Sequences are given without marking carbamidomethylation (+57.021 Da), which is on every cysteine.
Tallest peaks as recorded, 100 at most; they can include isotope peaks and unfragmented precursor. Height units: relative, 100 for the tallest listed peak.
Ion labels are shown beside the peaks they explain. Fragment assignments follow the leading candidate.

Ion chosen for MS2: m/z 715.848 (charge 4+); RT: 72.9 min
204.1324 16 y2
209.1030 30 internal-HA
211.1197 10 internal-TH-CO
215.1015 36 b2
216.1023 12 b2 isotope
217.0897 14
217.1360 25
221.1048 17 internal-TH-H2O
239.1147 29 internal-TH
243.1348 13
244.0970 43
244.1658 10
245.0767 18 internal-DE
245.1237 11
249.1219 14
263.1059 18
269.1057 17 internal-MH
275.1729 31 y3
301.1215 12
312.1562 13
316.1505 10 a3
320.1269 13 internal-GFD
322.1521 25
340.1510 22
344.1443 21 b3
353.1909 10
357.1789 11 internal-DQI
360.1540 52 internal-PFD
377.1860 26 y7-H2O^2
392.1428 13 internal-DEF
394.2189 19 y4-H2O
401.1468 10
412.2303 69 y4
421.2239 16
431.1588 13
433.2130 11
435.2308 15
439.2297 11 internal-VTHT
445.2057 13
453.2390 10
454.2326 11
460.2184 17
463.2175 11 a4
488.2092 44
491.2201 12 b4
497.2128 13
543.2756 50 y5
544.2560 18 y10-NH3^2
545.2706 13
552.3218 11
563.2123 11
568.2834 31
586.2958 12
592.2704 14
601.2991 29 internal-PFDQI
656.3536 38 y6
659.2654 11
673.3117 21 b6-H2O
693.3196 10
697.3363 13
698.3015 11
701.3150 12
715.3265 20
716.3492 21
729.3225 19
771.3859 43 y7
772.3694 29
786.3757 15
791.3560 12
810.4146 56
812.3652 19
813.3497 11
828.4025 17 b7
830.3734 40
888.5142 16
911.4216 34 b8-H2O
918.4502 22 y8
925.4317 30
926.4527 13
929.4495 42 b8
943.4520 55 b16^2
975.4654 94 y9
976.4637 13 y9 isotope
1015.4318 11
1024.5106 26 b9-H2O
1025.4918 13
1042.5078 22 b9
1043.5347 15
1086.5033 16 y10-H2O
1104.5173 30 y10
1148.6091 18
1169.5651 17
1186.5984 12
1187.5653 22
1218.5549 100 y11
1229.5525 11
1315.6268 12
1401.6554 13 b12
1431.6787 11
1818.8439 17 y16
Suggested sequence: VDEFVTHTLPFDQINEGFDLMHAGK, probability 99%
Modified residues: none
Formula: C129H190N32O40S
Explained intensity: 54%
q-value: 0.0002
Measured neutral mass: 2859.363 Da

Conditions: The specimen is from Oncorhynchus mykiss. Posterior intestinal mucosa scraped, pooled from 3 fish, lysed in urea/thiourea/CHAPS buffer, FASP digestion with trypsin/Lys-C, iRT peptides spiked; microflow C18 LC on TripleTOF 5600+, information-dependent acquisition (Top-40) for library, SWATH for quantification. Experimental condition: material: posterior intestinal mucosa; treatment: Yersinia ruckeri biotype 2 (A7959-11) bath exposure; time: 3 days post exposure; extract: FASP tryptic digest. Proteolysis: trypsin. MS used: TripleTOF 5600.